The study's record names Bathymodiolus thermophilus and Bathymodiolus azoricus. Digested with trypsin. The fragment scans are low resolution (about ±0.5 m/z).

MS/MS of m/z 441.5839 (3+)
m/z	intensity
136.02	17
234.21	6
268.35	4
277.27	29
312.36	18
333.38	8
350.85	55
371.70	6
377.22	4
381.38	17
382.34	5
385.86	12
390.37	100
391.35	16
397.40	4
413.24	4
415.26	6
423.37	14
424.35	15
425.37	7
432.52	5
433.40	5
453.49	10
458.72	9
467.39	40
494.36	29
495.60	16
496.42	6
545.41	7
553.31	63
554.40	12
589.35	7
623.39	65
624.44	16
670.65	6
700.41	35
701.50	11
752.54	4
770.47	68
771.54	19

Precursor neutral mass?
Neutral mass: 1321.730 Da; formula: (m/z − 1.00728) × 3.

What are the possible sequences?
IPAVLEFYGVSK (prob. 0.99)

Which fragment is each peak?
{"imm Y": 136.02, "y2": 234.21, "y5^2": 277.27, "b6^2": 312.36, "y3": 333.38, "y6^2": 350.85, "b4": 381.38, "b4 13C": 382.34, "b7^2": 385.86, "y4": 390.37, "y4 13C": 391.35, "y7^2": 415.26, "b8^2": 467.39, "b5": 494.36, "b10^2": 545.41, "y5": 553.31, "y5 13C": 554.40, "b6": 623.39, "b6 13C": 624.44, "y6": 700.41, "y6 13C": 701.50, "b7-H2O": 752.54, "b7": 770.47, "b7 13C": 771.54}

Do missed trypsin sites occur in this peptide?
No, none.

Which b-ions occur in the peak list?
b4, b5, b6, b7, b8 and b10.